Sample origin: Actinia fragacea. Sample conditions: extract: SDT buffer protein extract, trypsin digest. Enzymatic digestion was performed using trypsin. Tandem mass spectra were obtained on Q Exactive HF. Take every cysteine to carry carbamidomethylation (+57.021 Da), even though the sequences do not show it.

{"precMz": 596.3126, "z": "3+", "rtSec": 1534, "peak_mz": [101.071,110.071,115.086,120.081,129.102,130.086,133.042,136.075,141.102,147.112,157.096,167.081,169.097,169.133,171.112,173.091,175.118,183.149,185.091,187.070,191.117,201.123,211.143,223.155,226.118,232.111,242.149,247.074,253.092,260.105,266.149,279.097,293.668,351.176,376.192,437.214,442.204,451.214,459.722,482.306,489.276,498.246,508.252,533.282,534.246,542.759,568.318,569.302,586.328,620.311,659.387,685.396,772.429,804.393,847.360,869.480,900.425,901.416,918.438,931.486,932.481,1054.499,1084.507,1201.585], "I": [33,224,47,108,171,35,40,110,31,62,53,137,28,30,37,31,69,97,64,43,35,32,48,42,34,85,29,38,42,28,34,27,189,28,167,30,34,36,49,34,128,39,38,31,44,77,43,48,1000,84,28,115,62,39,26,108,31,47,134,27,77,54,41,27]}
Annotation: y1+ (175.118) | y4+ (376.192) | y5+ (489.276) | y6+ (586.328) | y6++ (293.668) | y7+ (685.396) | y8+ (772.429) | y9+ (869.480) | b2+ (171.112) | b5+ (533.282) | b6+ (620.311) | b8+ (804.393) | b9+ (918.438) | b9++ (459.722) | b10++ (508.252) | b12+ (1201.585) | y6-H2O+ (568.318) | y6-NH3+ (569.302) | b9-H2O+ (900.425) | b9-NH3+ (901.416) | b9-NH3++ (451.214) | b11-H2O+ (1084.507) | b11-H2O++ (542.759) | internal SP-CO (157.096) | internal SP-H2O (167.081) | internal PL-CO (183.149) | internal SP (185.091) | internal PL (211.143) | internal PQ (226.118) | immonium Q (101.071) | immonium H (110.071)
Top candidate: LGPQHSPSNPSVPLGGSR (prob. 99%)
Modified residues: none
Chemical formula: C76H123N25O25
Intensity explained: 68%
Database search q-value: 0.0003
Observed mass: 1785.916 Da
Order taken from the database: L1-G2, P3-H5, P7-S8, G15-S17